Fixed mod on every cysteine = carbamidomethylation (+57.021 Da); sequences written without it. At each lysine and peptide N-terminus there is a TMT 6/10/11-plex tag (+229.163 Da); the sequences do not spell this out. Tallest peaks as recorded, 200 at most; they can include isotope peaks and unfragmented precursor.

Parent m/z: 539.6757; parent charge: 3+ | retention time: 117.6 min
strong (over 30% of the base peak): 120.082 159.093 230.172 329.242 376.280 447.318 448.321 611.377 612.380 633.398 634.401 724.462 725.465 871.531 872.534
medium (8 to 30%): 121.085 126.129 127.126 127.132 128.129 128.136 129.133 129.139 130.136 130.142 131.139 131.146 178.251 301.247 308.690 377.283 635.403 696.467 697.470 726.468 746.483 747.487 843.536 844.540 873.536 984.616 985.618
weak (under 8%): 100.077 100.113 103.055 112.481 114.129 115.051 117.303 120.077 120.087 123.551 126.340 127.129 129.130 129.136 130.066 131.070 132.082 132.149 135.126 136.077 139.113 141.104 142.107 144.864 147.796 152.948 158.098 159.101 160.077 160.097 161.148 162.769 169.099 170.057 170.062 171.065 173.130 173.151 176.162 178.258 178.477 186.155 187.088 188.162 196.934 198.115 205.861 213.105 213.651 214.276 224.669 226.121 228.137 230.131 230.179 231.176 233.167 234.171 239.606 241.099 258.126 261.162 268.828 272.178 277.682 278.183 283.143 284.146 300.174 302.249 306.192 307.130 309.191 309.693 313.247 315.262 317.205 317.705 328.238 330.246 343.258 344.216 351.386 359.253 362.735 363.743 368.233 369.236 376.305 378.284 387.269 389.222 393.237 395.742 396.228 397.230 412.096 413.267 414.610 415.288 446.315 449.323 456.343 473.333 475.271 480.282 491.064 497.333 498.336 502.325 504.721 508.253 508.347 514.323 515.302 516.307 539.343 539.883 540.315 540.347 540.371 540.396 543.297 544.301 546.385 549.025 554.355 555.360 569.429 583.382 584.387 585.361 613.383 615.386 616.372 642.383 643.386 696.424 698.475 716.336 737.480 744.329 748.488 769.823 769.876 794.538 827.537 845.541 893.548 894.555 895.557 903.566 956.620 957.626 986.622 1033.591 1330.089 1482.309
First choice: VPAGGLFLWAK
Probability: 0.99
Formula: C74[13C]8H127N15[15N]2O16; Calculated mass: 1615.9856 Da; Precursor mass error: +12.2 ppm; Cleavages seen: 9 of 10; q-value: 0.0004; Protein's organism: Desulfitobacterium hafniense; Neutral mass: 1616.005 Da; Residues whose order the peaks leave open: P2-A3
Explained peaks: GG internal 115.051, immonium F 120.082, immonium F 13C 121.085, reporter 126.129, reporter 127.126, reporter 127.129, reporter 127.132, reporter 128.129, reporter 128.136, reporter 129.130, reporter 129.133, reporter 129.136, reporter 129.139, reporter 130.136, reporter 130.142, reporter 131.139, reporter 131.146, reporter 13C 132.149, PA-CO internal 141.104, PA-CO internal 13C 142.107, immonium W 159.093, immonium W 13C 160.097, PA internal 169.099, PAG internal 226.121, GGL internal 228.137, WA-CO internal 230.131, whole tag 230.172, whole tag 13C 231.176, LF-CO internal 233.167, LF-CO internal 13C 234.171, WA internal 258.126, LF internal 261.162, LW-CO internal 272.178, PAGG internal 283.143, PAGG internal 13C 284.146, LW internal 300.174, a1 301.247, a1 13C 302.249, y3-NH3++ 308.690, y3-NH3++ 13C 309.191, y3-NH3++ 13C2 309.693, y3++ 317.205, b1 329.242, b1 13C 330.246, y1-NH3 359.253, y1 376.280, y1 13C 377.283, y1 13C2 378.284, PAGGL internal 396.228, PAGGL internal 13C 397.230, y2 447.318, y2 13C 448.321, y2 13C2 449.323, b3 497.333, b3 13C 498.336, PAGGLF internal 543.297, PAGGLF internal 13C 544.301, b4 554.355, b4 13C 555.360, a5 583.382, a5 13C 584.387, b5 611.377, b5 13C 612.380, b5 13C2 613.383, y3-H2O 615.386, y3-NH3 616.372, y3 633.398, y3 13C 634.401, y3 13C2 635.403, a6 696.467, a6 13C 697.470, a6 13C2 698.475, b6 724.462, b6 13C 725.465, b6 13C2 726.468, y4 746.483, y4 13C 747.487, y4 13C2 748.488, a7 843.536, a7 13C 844.540, a7 13C2 845.541, b7 871.531, b7 13C 872.534, b7 13C2 873.536, y5 893.548, y5 13C 894.555, a8 956.620, b8 984.616, b8 13C 985.618, b8 13C2 986.622

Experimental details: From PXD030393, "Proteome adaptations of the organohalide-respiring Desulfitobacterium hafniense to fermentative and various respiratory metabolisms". Species of origin: Desulfitobacterium hafniense DCB-2. The proteins were cleaved with trypsin. The instrument in this experiment was Orbitrap Fusion Lumos; ions were fragmented by HCD.